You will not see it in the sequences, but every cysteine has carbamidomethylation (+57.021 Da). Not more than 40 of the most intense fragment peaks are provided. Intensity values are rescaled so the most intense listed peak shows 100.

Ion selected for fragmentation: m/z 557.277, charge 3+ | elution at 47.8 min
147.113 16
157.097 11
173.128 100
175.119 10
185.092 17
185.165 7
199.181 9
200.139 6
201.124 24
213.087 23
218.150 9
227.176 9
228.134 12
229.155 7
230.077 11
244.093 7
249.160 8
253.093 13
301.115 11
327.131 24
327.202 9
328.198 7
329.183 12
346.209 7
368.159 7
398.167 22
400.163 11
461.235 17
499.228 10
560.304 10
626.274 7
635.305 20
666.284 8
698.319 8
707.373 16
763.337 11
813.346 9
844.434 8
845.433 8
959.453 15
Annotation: 147.11 -> y1; 218.15 -> y2; 346.21 -> y3; 461.24 -> y4; 560.30 -> y5; 707.37 -> y6; 844.43 -> y7; 959.45 -> y8; 201.12 -> b2; 200.14 -> y2-H2O; 328.20 -> y3-H2O; 329.18 -> y3-NH3; 173.13 -> a2; 185.09 -> int PD-CO; 213.09 -> int PD; 230.08 -> int DN; 244.09 -> int DQ; 253.09 -> int DH; 301.12 -> int DNA; 327.13 -> int PDN; 398.17 -> int PDNA; 400.16 -> int DHF; 499.23 -> int DHFV; 626.27 -> int PDNAID; 845.43 -> y7 isotope
Assignment: SLPDNAIDHFVDQAK
P(correct): 0.99
Modified residues: none | Molecular formula: C73H112N20O25 | Cleavages seen: 9 of 14 | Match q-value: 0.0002 | Protein: Pyruvate carboxylase (MMYC01_202948, A0A175WCZ7) | Taxon: Madurella mycetomatis | Cleavage: one end was not made by the enzyme | Residues whose order the peaks leave open: S1-L2, P3-I7

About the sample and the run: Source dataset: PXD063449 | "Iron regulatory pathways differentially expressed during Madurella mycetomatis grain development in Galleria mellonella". Source species: Madurella mycetomatis. Conditions of this sample: strain: MM55; material: mycelia; treatment: iron limitation; time: 7 days; medium: iron-deplete yeast nitrogen base with glucose and glutamine, pH 6.5; extract: SDS lysate, FASP tryptic digest. Proteins were cut into peptides with trypsin. Note that the data were acquired on Q Exactive with HCD fragmentation.